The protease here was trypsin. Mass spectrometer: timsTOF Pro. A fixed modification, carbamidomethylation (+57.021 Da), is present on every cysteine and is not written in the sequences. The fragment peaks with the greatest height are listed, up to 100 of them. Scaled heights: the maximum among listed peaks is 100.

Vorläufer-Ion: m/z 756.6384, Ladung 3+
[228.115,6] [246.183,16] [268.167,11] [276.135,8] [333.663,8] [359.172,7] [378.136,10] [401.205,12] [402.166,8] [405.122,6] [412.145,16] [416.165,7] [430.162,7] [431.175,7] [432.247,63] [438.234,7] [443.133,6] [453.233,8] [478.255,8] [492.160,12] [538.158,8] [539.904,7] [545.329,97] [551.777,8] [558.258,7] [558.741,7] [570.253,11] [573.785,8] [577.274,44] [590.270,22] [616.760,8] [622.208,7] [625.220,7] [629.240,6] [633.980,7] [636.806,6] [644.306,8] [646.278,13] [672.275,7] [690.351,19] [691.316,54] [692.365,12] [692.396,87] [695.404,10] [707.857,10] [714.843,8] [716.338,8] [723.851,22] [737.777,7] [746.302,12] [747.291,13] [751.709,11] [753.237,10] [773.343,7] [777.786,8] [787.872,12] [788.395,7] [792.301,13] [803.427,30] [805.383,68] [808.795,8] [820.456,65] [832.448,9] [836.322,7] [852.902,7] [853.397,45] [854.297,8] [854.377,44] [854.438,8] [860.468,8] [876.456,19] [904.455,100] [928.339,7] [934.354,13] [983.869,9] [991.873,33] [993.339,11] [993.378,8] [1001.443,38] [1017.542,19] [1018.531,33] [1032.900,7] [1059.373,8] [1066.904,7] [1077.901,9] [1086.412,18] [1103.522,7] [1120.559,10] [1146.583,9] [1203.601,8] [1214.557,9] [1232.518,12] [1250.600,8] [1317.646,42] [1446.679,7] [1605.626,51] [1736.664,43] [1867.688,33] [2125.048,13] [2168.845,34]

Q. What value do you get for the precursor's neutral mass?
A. 2266.893 Da, where the mass equals 3 times (m/z − 1.00728).

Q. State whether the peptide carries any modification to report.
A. Nope.

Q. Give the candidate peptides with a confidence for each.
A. VSVDMMNMEDDFYTYHDR
Probability correct: 99%

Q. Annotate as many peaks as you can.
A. b3-18 = 268.167; b4 = 401.205; internal-DMMN = 492.160; y8^2+ = 558.741; y4 = 590.270; y10-17^2+ = 672.275; y5 = 691.316; y11-17^2+ = 737.777; y11^2+ = 746.302; y6 = 854.377; y14^2+ = 934.354; y15^2+ = 991.873; y7 = 1001.443; y16-17^2+ = 1032.900; y12 = 1605.626; y13 = 1736.664; y14 = 1867.688; y17 = 2168.845

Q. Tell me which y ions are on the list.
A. y4, y5, y6, y7, y8, y11, y12, y13, y14, y15 and y17.

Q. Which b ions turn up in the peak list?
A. b4.

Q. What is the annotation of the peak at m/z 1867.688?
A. Ion: y14. m/z: 1867.688. Corresponds to the last 14 residues (MMNMEDDFYTYHDR), charge 1+.

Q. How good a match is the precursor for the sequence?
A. The error is -1.6 ppm relative to the theoretical m/z of 756.6396.